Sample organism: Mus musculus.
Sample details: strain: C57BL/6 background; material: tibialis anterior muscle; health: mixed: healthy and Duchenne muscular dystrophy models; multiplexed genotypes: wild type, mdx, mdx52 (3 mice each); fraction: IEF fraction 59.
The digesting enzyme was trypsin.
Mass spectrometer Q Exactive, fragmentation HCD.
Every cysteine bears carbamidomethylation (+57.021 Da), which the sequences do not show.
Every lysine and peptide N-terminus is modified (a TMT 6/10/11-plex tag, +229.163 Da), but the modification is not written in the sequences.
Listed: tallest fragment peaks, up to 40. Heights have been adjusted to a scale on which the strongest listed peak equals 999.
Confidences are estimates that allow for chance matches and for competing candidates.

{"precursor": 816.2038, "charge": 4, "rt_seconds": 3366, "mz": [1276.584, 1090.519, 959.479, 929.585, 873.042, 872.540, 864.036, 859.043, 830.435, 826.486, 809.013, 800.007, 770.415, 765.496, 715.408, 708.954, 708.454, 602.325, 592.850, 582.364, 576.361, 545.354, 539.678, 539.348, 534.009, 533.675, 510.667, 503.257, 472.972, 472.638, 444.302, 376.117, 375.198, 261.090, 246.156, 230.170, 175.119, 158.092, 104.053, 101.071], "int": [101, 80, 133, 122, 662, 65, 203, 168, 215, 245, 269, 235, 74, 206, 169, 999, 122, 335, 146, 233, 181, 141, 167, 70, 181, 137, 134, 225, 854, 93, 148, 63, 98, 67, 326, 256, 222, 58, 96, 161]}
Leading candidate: KKLE[+14.0157]TDISQIQGEMEDIVQEAR, probability 70%; KKLETD[+14.0157]ISQIQGEMEDIVQEAR, probability 15%; anything else, probability 15%
Too few site-determining ions to place the modification firmly.
Precursor neutral mass: 3260.786 Da
Fragment assignments, taking the likeliest candidate:
- 101.071: imm(Q)
- 104.053: imm(M)
- 158.092: y(1)-NH3
- 175.119: y(1)
- 230.170: intact tag
- 246.156: y(2)
- 261.090: internal-EM
- 375.198: y(3)
- 376.117: internal-MED
- 472.972: b(6)+++
- 503.257: y(4)
- 510.667: b(7)+++
- 539.678: b(8)+++
- 582.364: b(9)+++
- 602.325: y(5)
- 708.954: b(6)++
- 715.408: y(6)
- 765.496: b(7)++
- 800.007: b(8)-H2O++
- 809.013: b(8)++
- 830.435: y(7)
- 864.036: b(9)-H2O++
- 873.042: b(9)++
- 929.585: b(10)++
- 959.479: y(8)
- 1090.519: y(9)
- 1276.584: y(11)